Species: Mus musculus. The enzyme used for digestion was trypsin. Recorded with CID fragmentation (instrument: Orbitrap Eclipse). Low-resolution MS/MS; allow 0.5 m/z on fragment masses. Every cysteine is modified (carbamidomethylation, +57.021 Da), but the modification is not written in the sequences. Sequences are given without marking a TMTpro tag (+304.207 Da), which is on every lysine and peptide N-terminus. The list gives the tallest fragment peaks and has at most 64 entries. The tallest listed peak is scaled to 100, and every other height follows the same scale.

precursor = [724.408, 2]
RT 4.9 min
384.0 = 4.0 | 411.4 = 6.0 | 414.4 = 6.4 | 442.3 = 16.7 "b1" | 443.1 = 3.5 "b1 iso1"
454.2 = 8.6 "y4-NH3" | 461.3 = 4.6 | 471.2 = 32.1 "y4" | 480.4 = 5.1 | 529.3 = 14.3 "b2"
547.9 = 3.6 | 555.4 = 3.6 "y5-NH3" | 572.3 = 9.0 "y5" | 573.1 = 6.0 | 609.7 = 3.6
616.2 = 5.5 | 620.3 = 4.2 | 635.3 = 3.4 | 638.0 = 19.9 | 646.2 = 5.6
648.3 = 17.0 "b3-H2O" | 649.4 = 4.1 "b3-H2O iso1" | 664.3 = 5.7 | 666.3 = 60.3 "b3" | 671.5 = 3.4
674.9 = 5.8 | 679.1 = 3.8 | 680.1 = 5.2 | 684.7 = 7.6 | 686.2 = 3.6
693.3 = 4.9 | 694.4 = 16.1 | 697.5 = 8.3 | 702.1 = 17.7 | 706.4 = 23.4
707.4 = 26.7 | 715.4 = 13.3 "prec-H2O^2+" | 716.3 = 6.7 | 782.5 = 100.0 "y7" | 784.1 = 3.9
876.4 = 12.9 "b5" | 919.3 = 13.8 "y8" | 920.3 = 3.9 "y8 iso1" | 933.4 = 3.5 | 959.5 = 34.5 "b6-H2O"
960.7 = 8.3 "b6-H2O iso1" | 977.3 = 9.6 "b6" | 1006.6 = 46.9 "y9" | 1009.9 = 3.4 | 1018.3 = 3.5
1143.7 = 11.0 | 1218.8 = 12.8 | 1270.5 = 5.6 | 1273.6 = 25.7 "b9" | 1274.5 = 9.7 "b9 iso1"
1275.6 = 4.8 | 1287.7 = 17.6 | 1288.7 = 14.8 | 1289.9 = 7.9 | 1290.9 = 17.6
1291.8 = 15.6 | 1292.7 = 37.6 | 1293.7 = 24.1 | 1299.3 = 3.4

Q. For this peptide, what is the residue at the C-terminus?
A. R, arginine.

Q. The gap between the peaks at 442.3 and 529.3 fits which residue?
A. For a gap of 87.0, the match is serine (S), with residue mass 87.0.

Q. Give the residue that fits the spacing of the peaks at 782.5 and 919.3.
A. Measured gap 136.8 versus residue mass 137.1: a match to histidine (H).

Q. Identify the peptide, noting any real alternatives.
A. HSHPLTPAQR, 99%